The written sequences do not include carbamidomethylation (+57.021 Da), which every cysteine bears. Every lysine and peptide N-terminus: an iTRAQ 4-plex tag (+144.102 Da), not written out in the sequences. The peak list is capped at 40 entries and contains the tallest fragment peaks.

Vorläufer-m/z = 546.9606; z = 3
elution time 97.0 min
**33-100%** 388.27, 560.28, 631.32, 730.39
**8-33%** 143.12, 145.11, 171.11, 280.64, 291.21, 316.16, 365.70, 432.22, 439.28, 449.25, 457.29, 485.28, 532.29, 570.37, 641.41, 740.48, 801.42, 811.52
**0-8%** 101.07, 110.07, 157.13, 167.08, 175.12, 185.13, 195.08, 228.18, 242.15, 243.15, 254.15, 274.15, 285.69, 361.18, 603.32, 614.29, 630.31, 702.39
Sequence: ESAQAVAVALS[Phospho]PK, probability 99%
PTMs: phosphorylation on S11; Mass error: -2.0 ppm; Matched intensity: 82%; Cleavages seen: 9 of 12; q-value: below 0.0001; Measured neutral mass: 1637.860 Da; Order not shown by the fragments: V8-S11
What each peak is:
291.21 → y1
388.27 → y2
274.15 → b1
361.18 → b2
432.22 → b3
560.28 → b4
631.32 → b5
730.39 → b6
801.42 → b7
457.29 → y3-98
570.37 → y4-98
285.69 → y4-98^2
641.41 → y5-98
740.48 → y6-98
811.52 → y7-98
614.29 → b5-17
532.29 → a4
603.32 → a5
702.39 → a6
143.12 → int(AV-28)
157.13 → int(AL-28)
171.11 → int(AV)
185.13 → int(AL)
242.15 → int(AVA)
101.07 → immonium Q
145.11 → tag ion

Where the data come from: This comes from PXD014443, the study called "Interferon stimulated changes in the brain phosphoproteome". This one is from Mus musculus. Experimental condition: material: primary astrocytes; extract: singly phosphorylated peptides; fraction: 2. The enzyme used for digestion was trypsin. MS/MS acquired on Q Exactive.